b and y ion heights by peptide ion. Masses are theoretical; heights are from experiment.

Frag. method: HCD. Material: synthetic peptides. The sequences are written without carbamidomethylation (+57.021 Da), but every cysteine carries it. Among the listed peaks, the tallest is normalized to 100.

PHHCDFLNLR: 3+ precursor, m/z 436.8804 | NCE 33
175.119 | 36 "y1"
186.593 | 5 "b3^2+"
235.119 | 42 "b2"
266.608 | 8 "b4^2+"
288.203 | 19 "y2"
324.121 | 96 "b5^2+"
331.703 | 1 "y5^2+"
372.178 | 20 "b3"
397.656 | 12 "b6^2+"
402.246 | 100 "y3"
454.198 | 2 "b7^2+"
515.330 | 71 "y4"
532.208 | 5 "b4"
537.761 | 22 "y8^2+"
606.291 | 17 "y9^2+"
647.235 | 27 "b5"
662.398 | 38 "y5"
777.425 | 19 "y6"
794.304 | 17 "b6"
937.456 | 24 "y7"
1074.515 | 3 "y8"

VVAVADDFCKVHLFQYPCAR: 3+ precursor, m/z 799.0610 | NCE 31
175.119 | 13 "y1"
199.144 | 100 "b2"
270.181 | 92 "b3"
369.250 | 10 "b4"
406.187 | 2 "y3"
503.239 | 44 "y4"
596.290 | 5 "y9^2+"
645.824 | 2 "y10^2+"
666.303 | 24 "y5"
671.335 | 3 "b12^2+"
709.872 | 8 "y11^2+"
789.887 | 18 "y12^2+"
794.361 | 28 "y6"
863.421 | 23 "y13^2+"
920.935 | 23 "y14^2+"
941.430 | 54 "y7"
978.448 | 44 "y15^2+"
1013.967 | 73 "y16^2+"
1054.514 | 42 "y8"
1063.501 | 29 "y17^2+"
1099.020 | 56 "y18^2+"
1148.554 | 3 "y19^2+"
1191.573 | 54 "y9"
1290.641 | 18 "y10"
1418.736 | 5 "y11"
1578.767 | 2 "y12"

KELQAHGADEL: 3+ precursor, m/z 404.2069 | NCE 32
132.102 | 84 "y1"
258.145 | 5 "b2"
354.195 | 26 "b6^2+"
371.229 | 6 "b3"
382.706 | 25 "b7^2+"
418.225 | 12 "b8^2+"
475.738 | 100 "b9^2+"
540.259 | 11 "b10^2+"
570.325 | 9 "b5"
707.383 | 13 "b6"
950.469 | 6 "b9"

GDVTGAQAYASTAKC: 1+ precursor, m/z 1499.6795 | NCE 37
179.048 | 22 "y1"
272.124 | 24 "b3"
307.143 | 100 "y2"
373.172 | 46 "b4"
378.181 | 32 "y3"
430.193 | 23 "b5"
479.228 | 16 "y4"
501.230 | 49 "b6"
566.260 | 27 "y5"
637.297 | 20 "y6"
700.326 | 46 "b8"

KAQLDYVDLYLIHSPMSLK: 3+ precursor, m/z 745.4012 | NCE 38
110.071 | 52 "imm(H)"
147.113 | 37 "y1"
200.139 | 9 "b2"
260.197 | 15 "y2"
328.198 | 14 "b3"
347.229 | 31 "y3"
400.210 | 22 "y7^2+"
441.282 | 12 "b4"
456.752 | 3 "y8^2+"
467.237 | 6 "b8^2+"
478.269 | 8 "y4"
523.779 | 2 "b9^2+"
556.309 | 24 "b5"
575.322 | 100 "y5"
594.826 | 2 "y10^2+"
662.354 | 72 "y6"
719.372 | 33 "b6"
786.925 | 2 "b13^2+"
799.413 | 60 "y7"
818.441 | 17 "b7"
830.441 | 6 "b14^2+"
912.497 | 27 "y8"
933.468 | 68 "b8"
1025.581 | 20 "y9"
1046.552 | 35 "b9"
1188.645 | 10 "y10"
1209.615 | 20 "b10"
1322.699 | 9 "b11"
1416.755 | 6 "y12"
1435.783 | 7 "b12"